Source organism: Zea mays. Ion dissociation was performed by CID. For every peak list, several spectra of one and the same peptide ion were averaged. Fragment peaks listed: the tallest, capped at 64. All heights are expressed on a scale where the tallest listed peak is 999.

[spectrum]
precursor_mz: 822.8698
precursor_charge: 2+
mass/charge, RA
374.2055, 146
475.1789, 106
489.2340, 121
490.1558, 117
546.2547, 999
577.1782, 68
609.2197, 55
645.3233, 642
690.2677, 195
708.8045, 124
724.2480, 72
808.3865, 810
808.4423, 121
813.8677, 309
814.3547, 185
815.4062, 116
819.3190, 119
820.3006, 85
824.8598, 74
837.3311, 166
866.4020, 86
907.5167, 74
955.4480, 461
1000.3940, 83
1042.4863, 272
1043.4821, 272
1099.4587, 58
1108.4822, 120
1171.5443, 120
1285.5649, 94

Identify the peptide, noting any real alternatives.
IDMDQSFYVGDAAGR - 0.99

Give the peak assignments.
374.2055 (y4) | 475.1789 (b4) | 489.2340 (y5) | 490.1558 (internal DMDQ) | 546.2547 (y6) | 645.3233 (y7) | 690.2677 (b6) | 708.8045 (y13++) | 808.3865 (y8) | 814.3547 (precursor-NH3++) | 819.3190 (b7-H2O) | 820.3006 (b7-NH3) | 837.3311 (b7) | 955.4480 (y9) | 1000.3940 (b8) | 1042.4863 (y10) | 1043.4821 (y10 isotope) | 1099.4587 (b9) | 1285.5649 (y12)